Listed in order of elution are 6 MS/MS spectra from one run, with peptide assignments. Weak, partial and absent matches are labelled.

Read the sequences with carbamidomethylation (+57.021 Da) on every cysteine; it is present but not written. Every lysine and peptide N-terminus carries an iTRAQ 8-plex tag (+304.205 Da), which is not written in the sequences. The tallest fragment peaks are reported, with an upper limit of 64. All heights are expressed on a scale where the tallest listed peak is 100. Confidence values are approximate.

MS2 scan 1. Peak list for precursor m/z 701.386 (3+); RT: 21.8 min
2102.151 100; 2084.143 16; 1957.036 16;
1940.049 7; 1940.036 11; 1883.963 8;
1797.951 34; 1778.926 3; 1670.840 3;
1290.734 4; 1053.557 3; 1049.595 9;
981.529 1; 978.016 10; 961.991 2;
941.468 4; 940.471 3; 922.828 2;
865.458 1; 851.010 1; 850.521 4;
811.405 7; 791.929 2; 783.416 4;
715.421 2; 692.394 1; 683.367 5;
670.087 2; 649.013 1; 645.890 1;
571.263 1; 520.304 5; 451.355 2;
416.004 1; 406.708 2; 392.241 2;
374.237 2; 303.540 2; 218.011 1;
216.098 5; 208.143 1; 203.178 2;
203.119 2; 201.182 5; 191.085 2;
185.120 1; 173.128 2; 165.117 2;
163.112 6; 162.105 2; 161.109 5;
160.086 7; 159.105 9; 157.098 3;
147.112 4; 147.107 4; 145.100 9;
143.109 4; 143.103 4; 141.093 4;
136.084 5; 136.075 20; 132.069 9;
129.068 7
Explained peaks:
1049.595: y6
1290.734: y8
791.929: y10^2
392.241: b1
520.304: b2
683.367: b3
940.471: b5
1053.557: b6
783.416: y10-17^2
2102.151: p
136.075: immonium Y
Candidate: SQYEQLAEQNRK, 0.90
Molecular formula: C76[13C]14H148N26[15N]2O29; Calculated monoisotopic mass: 2101.1377 Da; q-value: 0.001; Protein match: Keratin, type I cytoskeletal 10 (KRT10, P13645); Protein's organism: Homo sapiens

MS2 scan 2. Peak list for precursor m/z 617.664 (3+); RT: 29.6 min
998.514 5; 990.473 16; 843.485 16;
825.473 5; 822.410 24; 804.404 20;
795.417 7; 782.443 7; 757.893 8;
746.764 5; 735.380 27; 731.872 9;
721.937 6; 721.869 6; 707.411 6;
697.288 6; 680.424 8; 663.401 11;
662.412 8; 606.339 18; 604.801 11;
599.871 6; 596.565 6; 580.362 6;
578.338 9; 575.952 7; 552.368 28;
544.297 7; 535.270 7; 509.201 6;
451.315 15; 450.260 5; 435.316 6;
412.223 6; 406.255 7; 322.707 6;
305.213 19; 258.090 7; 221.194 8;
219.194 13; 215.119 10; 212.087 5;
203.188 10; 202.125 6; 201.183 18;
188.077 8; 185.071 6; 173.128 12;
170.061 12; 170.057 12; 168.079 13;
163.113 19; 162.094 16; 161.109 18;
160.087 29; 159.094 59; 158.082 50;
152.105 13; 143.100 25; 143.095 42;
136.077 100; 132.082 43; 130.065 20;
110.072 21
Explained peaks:
451.315: y1
552.368: y2
680.424: y3
843.485: y4
406.255: b1
606.339: b3
735.380: b4
822.410: b5
662.412: y3-18
663.401: y3-17
825.473: y4-18
804.404: b5-18
990.473: b6-18
578.338: a3
136.077: immonium Y
159.094: immonium W
305.213: intact tag
Candidate: TEAESWYQTK, 0.99
Molecular formula: C69[13C]14H127N19[15N]2O26; Calculated monoisotopic mass: 1849.9672 Da; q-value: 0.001

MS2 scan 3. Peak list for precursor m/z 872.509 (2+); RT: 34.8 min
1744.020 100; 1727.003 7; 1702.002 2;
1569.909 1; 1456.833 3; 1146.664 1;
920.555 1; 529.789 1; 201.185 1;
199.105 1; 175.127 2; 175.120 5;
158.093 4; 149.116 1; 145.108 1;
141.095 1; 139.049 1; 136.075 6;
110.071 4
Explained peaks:
175.120: y1
920.555: y8
1146.664: y10
529.789: b6^2
1456.833: b10
1569.909: b11
158.093: y1-17
1744.020: p
110.071: immonium H
136.075: immonium Y
Candidate: RHPEYAVSVLLR, 0.90
Molecular formula: C72[13C]7H130N23[15N]O20; Calculated monoisotopic mass: 1743.0098 Da; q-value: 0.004; Protein match: Albumin (ALB, P02769); Protein's organism: Bos taurus

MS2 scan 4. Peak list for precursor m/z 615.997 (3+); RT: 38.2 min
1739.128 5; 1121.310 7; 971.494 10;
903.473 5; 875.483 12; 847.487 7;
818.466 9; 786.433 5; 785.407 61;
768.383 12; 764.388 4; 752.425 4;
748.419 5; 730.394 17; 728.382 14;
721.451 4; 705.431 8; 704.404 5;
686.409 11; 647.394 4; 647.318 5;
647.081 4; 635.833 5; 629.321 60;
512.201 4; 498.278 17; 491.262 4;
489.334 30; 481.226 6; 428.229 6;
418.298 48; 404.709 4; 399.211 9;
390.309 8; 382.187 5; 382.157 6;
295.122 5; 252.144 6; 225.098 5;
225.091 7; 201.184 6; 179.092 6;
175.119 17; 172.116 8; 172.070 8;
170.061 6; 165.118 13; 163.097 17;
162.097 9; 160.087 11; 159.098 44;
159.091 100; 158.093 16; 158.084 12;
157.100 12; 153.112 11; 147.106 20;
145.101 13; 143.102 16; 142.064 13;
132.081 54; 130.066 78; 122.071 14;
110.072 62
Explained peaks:
175.119: y1
399.211: y3
498.278: y4
629.321: y5
728.382: y6
785.407: y7
971.494: y8
418.298: b1
489.334: b2
818.466: b5
875.483: b6
158.093: y1-17
382.187: y3-17
768.383: y7-17
686.409: b4-18
390.309: a1
172.070: int(NG)
225.098: int(SH)
110.072: immonium H
159.091: immonium W
Candidate: LAQSNGWGVMVSHR, 0.99
Molecular formula: C73[13C]7H128N25[15N]O22S; Calculated monoisotopic mass: 1844.9622 Da; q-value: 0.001

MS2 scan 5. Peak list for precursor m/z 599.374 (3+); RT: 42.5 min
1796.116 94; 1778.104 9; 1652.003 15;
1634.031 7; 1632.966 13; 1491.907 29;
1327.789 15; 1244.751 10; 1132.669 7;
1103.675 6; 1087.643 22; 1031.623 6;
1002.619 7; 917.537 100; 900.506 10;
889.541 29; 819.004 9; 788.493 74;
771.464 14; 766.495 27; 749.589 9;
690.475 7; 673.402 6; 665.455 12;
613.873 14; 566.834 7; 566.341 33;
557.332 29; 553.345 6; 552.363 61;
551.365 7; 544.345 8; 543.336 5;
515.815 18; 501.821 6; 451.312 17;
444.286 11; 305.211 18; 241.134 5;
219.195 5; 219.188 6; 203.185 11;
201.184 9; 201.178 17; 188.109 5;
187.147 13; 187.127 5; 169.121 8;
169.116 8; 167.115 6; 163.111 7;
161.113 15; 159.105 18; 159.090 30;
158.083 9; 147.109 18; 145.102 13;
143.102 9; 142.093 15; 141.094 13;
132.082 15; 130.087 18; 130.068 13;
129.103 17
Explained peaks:
451.312: y1
552.363: y2
665.455: y3
766.495: y4
788.493: b4
917.537: b5
515.815: b6^2
566.341: b7^2
1244.751: b8
673.402: b9^2
771.464: b4-17
900.506: b5-17
557.332: b7-18^2
613.873: b8-18^2
1327.789: b9-18
889.541: a5
1796.116: p
305.211: intact tag
Candidate: RVLDELTLTK, 0.99
Molecular formula: C66[13C]14H142N20[15N]2O23; Calculated monoisotopic mass: 1795.1029 Da; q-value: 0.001; Protein match: Keratin, type I cytoskeletal 10 (KRT10, P13645); Protein's organism: Homo sapiens

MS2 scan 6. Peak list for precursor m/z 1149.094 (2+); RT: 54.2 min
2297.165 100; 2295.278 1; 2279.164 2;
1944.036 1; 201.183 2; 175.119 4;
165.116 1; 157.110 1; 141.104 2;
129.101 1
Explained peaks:
175.119: y1
157.110: y1-18
2297.165: p
Candidate: GTGGVDTAAVGAVFDISNADR, 0.60; or something else, 0.40

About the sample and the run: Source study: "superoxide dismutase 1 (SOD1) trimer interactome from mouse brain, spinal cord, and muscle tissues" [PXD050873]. Taxon: Mus musculus. Tissue homogenized for total protein; purified SOD1 dimer/trimer proteins covalently linked to magnetic carboxyl beads for pull-down; bound proteins eluted and identified by MALDI TOF/TOF mass spectrometry (5800 TOF/TOF), results processed in Scaffold. The sample: genotype: wild type; material: skeletal muscle; extract: bead-bound proteins from SOD1 pull-down. The sample was digested using trypsin. Run on 5800 TOF/TOF.